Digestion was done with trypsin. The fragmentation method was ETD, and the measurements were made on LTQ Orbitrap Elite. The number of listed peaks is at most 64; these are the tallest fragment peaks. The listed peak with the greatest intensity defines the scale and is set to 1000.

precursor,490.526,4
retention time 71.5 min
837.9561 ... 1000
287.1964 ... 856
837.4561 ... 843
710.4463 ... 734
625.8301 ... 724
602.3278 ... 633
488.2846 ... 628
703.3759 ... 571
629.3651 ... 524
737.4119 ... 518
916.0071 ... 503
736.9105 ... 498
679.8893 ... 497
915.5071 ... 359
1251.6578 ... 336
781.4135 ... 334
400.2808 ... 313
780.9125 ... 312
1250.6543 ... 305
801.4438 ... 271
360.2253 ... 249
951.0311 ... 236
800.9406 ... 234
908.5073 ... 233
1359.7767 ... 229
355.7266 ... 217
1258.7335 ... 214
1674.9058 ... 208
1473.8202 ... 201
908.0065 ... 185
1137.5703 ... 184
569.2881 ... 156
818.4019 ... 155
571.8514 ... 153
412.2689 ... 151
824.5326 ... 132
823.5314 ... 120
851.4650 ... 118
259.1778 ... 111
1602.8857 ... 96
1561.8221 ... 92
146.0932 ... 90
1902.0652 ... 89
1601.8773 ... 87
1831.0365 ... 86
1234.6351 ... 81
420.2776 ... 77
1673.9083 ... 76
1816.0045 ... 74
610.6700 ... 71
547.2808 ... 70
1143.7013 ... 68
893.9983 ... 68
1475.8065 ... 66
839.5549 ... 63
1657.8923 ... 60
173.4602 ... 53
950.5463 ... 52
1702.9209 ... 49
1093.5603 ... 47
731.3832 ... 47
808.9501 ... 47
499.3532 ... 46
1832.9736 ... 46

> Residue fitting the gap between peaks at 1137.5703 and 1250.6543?
A difference of 113.0840 is observed; it matches leucine or isoleucine (L/I), residue mass 113.0841.

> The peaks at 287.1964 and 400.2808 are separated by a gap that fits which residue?
A difference of 113.0844 is observed; it matches leucine or isoleucine (L/I), residue mass 113.0841.

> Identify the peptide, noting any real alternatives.
- QITQNTDYRLNPVLRK: 99%

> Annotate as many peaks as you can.
837.9561 = c14++ isotope; 287.1964 = z2+; 837.4561 = c14++; 710.4463 = z6+; 625.8301 = c10++; 602.3278 = c5+; 488.2846 = c4+; 703.3759 = c6+; 629.3651 = z10++; 737.4119 = z12++ isotope; 916.0071 = c15++ isotope; 736.9105 = z12++; 679.8893 = z11++; 915.5071 = c15++; 1251.6578 = c10+ isotope; 781.4135 = c13++ isotope; 400.2808 = z3+; 780.9125 = c13++; 1250.6543 = c10+; 801.4438 = z13++ isotope; 360.2253 = c3+; 800.9406 = z13++; 908.5073 = z15++ isotope; 1359.7767 = z11+H+; 355.7266 = z6++; 1258.7335 = z10+H+; 1473.8202 = z12+H+; 908.0065 = z15++; 1137.5703 = c9+; 569.2881 = c9++; 818.4019 = c7+; 571.8514 = z9++; 412.2689 = z7++; 824.5326 = z7+H+; 823.5314 = z7+; 851.4650 = z14++; 259.1778 = c2+; 1602.8857 = z13+H+ isotope; 146.0932 = c1+; 1601.8773 = z13+H+; 1831.0365 = y15+; 1673.9083 = c14+; 1816.0045 = z15+H+; 610.6700 = c15+++; 1143.7013 = z9+H+; 839.5549 = y7+; 1702.9209 = z14+H+; 731.3832 = c12++; 499.3532 = z4+

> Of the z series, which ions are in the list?
z2, z3, z4, z6, z7, z9, z10, z11, z12, z13, z14 and z15.